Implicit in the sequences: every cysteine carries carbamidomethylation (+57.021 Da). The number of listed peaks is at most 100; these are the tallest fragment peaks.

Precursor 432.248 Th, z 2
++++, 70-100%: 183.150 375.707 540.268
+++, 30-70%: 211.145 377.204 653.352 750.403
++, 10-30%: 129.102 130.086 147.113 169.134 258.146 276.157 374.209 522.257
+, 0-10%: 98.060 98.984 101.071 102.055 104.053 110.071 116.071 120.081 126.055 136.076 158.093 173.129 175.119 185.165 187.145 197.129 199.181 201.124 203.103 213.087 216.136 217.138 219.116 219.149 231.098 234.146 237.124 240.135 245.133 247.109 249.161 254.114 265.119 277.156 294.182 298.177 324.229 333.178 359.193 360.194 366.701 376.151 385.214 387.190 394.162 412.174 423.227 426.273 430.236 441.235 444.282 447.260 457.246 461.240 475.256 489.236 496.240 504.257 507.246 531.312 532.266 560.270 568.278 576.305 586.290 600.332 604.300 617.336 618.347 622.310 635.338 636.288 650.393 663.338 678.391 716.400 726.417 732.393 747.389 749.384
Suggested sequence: LPIYTEK (99%)
Modifications: none
Molecular formula: C41H66N8O12
Bonds covered: 6 of 6
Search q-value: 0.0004
Observed mass: 862.481 Da
Order not fixed by the main ion series: none
Labelled peaks: y4 = 540.27, a2 = 183.15, y6^2 = 375.71, y5 = 653.35, y6 = 750.40, b2 = 211.15, y3 = 377.20, y1 = 147.11, y1-18 = 129.10, y2 = 276.16, y4-18 = 522.26, y2-18 = 258.15, internal PIY = 374.21, y1-17 = 130.09, internal PIYT = 475.26, internal YTE-18 = 376.15, imm Y = 136.08, internal IY = 277.16, internal YT-18 = 247.11, internal PIYTE = 604.30, internal YT = 265.12, internal IY-28 = 249.16, y6-18 = 732.39, y5-18 = 635.34, internal YTE = 394.16, internal TE = 231.10, y3-18 = 359.19, imm E = 102.06, internal YT-28 = 237.12, y6-18^2 = 366.70, internal TE-18 = 213.09, internal TE-28 = 203.10, internal IYTE = 507.25, b3 = 324.23

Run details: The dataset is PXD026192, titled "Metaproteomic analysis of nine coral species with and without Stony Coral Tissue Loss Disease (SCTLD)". Experimental condition: organism: Dichocoenia stokesii; material: coral nubbin (tissue with skeleton). Digest: trypsin. Instrument: Orbitrap Fusion Lumos.